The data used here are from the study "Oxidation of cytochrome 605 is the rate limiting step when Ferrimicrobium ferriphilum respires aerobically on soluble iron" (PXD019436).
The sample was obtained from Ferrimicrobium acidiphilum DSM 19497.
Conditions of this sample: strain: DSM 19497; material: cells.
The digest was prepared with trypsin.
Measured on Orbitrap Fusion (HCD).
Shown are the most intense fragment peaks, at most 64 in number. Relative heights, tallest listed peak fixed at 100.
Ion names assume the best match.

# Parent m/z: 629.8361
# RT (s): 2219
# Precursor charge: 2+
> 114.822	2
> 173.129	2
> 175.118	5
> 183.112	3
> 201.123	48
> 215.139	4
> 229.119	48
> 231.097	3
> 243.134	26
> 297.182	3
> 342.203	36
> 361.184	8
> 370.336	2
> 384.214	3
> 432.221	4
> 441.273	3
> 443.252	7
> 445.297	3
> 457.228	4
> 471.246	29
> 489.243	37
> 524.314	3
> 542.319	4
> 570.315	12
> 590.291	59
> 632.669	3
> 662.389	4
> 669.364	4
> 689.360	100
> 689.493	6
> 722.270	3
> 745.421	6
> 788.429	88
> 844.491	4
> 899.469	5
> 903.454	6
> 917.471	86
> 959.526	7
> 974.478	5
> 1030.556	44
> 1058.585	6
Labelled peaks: 175.118 is y1, 361.184 is y3, 432.221 is y4, 489.243 is y5, 590.291 is y6, 689.360 is y7, 788.429 is y8, 917.471 is y9, 1030.556 is y10, 229.119 is b2, 342.203 is b3, 471.246 is b4, 570.315 is b5, 899.469 is y9-H2O, 201.123 is a2, 443.252 is a4, 542.319 is a5, 215.139 is internal LE-CO, 243.134 is internal LE, 441.273 is internal LEVV
Assignment: DILEVVTGAGER
Probability correct: 99%
Also possible: n/a
PTMs: none | Molecular formula: C53H91N15O20 | Calculated monoisotopic mass: 1257.6565 Da | Precursor mass error: +0.9 ppm | Intensity explained: 89% | Bond coverage: 9 of 11 | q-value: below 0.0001 | Organism: Ferrimicrobium acidiphilum | Measured neutral mass: 1257.658 Da | Residues whose order the peaks leave open: D1-I2, G10-E11